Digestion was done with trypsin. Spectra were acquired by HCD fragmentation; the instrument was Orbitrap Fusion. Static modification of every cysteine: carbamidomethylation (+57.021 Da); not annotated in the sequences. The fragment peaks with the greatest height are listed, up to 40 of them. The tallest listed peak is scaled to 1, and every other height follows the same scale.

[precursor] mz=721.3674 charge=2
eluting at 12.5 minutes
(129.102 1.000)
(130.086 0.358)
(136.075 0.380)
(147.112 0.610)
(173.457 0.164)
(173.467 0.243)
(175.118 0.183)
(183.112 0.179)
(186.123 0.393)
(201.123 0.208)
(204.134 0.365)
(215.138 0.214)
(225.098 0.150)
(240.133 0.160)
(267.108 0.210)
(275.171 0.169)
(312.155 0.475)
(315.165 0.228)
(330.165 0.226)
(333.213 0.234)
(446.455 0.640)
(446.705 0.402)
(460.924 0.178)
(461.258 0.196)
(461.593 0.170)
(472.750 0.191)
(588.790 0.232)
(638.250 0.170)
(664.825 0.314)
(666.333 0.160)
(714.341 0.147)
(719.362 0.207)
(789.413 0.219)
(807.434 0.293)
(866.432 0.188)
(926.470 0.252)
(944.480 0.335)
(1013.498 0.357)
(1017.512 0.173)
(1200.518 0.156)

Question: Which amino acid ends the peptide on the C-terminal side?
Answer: Residue: lysine (K).

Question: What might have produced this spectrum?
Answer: {"ISEVSHNVQDSVK": "99%"}

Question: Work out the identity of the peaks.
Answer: 129.102 y1-H2O; 130.086 y1-NH3; 147.112 y1; 183.112 b2-H2O; 201.123 b2; 312.155 b3-H2O; 330.165 b3; 333.213 y3; 664.825 y12^2; 789.413 y7; 866.432 b8; 926.470 y8; 1013.498 y9

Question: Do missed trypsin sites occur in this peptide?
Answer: The peptide contains none.